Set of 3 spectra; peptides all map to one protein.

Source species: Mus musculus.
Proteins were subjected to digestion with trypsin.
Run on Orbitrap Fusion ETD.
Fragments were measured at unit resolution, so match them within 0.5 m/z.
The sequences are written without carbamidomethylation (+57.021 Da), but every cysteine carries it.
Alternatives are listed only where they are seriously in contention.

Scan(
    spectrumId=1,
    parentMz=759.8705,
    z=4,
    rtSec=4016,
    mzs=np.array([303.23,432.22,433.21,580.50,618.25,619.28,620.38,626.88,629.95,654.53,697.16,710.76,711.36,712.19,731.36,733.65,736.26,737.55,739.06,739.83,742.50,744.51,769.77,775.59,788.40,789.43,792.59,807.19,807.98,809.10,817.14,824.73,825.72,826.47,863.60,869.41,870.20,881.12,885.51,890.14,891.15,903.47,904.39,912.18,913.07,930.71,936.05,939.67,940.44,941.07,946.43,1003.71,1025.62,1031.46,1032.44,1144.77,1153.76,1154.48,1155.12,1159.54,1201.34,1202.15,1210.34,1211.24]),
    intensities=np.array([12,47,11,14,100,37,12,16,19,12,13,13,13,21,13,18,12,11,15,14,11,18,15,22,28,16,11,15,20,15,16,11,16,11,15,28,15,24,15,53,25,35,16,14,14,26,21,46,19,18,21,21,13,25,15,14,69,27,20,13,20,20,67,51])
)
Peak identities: 303.23: y3, 432.22: y4, 433.21: y4 iso1, 580.50: y10^2+, 618.25: y5, 619.28: y5 iso1, 629.95: y11^2+, 654.53: b11^2+, 731.36: y6, 736.26: b6, 744.51: y13^2+, 775.59: b13^2+, 788.40: y7, 789.43: y7 iso1, 890.14: b15^2+, 903.47: y8, 904.39: y8 iso1, 939.67: b16^2+, 1003.71: b17^2+, 1031.46: y9, 1032.44: y9 iso1, 1153.76: b20^2+, 1159.54: y10, 1210.34: b21^2+
Suggested sequence: TVEDYQTLNKDIETQVQQDGLWEAGR
Probability: 99%
Alternative assignments: -

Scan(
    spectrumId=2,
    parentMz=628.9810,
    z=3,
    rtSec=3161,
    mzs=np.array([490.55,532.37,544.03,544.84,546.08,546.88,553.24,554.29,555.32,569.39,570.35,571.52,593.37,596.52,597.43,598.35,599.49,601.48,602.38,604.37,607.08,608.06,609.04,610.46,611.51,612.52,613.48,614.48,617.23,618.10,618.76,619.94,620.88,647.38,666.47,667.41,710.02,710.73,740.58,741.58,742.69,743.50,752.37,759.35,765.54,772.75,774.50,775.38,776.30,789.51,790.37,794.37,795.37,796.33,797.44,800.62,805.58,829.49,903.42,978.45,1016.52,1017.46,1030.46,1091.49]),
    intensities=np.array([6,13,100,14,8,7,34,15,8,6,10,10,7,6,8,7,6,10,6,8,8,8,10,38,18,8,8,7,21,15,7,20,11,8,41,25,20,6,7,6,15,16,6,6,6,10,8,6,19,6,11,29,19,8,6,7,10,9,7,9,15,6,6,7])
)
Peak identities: 553.24: y4, 554.29: y4 iso1, 601.48: b10-18^2+, 610.46: b10^2+, 666.47: y5, 774.50: b13^2+, 776.30: y6-18, 794.37: y6, 795.37: y6 iso1, 805.58: y13^2+, 978.45: b8, 1091.49: b9
Suggested sequence: CDELKGQFLQLSQYR
Probability: 99%
Alternative assignments: -

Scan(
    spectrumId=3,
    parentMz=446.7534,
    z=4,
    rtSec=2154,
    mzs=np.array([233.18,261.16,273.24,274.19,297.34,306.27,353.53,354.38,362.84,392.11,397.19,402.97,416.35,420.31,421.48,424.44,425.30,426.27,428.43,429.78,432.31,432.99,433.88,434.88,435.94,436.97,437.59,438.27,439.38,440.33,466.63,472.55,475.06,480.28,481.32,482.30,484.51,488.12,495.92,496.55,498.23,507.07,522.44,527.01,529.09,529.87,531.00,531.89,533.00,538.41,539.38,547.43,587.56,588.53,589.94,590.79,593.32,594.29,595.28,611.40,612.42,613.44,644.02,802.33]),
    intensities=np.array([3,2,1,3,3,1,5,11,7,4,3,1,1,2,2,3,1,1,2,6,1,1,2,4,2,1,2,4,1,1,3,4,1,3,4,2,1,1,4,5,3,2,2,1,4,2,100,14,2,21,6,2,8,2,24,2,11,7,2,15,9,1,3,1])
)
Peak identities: 362.84: b7^2+, 480.28: b5-18, 481.32: b5-17, 498.23: b5, 531.00: y8^2+, 587.56: y9^2+, 593.32: b6-18, 611.40: b6, 644.02: y10^2+
Suggested sequence: QAVAQILPFRDQNRK
Probability: 99%
Alternative assignments: -

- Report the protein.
  GDH/6PGL endoplasmic bifunctional protein (H6pd, Q8CFX1).

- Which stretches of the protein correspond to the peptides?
  CDELKGQFLQLSQYR (92-106), TVEDYQTLNKDIETQVQQDGLWEAGR (110-135), QAVAQILPFRDQNRK (206-220).

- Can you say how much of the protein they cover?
  56 of 789 residues, which is 7%.